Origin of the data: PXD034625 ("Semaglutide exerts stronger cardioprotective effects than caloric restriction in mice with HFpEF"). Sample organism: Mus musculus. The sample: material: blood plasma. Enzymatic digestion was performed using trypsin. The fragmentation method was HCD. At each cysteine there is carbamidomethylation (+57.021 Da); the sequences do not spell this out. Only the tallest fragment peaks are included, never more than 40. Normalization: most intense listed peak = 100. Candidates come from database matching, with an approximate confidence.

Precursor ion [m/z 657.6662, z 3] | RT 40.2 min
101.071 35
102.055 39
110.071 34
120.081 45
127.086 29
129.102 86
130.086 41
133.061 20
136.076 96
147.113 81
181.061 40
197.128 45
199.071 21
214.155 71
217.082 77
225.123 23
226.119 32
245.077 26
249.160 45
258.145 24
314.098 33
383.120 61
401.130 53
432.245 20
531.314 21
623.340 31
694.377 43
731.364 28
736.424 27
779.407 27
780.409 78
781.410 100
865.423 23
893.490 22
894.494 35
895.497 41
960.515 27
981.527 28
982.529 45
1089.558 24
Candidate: QLGPNSGEVESHLSFLEK
Match confidence: probable
PTMs: none
Molecular formula: C86H135N23O30
Calculated monoisotopic mass: 1969.9745 Da
Precursor error: +1.1 ppm
Intensity explained: 38%
Protein match: Apolipoprotein A-IV (Apoa4, P06728)
Protein positions: 328-345
Observed mass: 1969.977 Da
Order not shown by the fragments: Q1-L2, G3-N5, S6-V9, S11-H12, S14-E17
Identified fragments:
101.071 35 a1+
102.055 39 E immonium
110.071 34 H immonium
120.081 45 F immonium
127.086 29 ?
129.102 86 y1-H2O+
130.086 41 y1-NH3+
133.061 20 ?
136.076 96 ?
147.113 81 y1+
181.061 40 ?
197.128 45 ?
199.071 21 ?
214.155 71 a2+
217.082 77 ?
225.123 23 b2-NH3+
226.119 32 ?
245.077 26 ?
249.160 45 ?
258.145 24 y2-H2O+
314.098 33 ?
383.120 61 ?
401.130 53 ?
432.245 20 ?
531.314 21 ?
623.340 31 y5+
694.377 43 ?
731.364 28 y13++
736.424 27 y6+
779.407 27 ?
780.409 78 ?
781.410 100 ?
865.423 23 y16++
893.490 22 ?
894.494 35 ?
895.497 41 ?
960.515 27 y8+
981.527 28 ?
982.529 45 ?
1089.558 24 y9+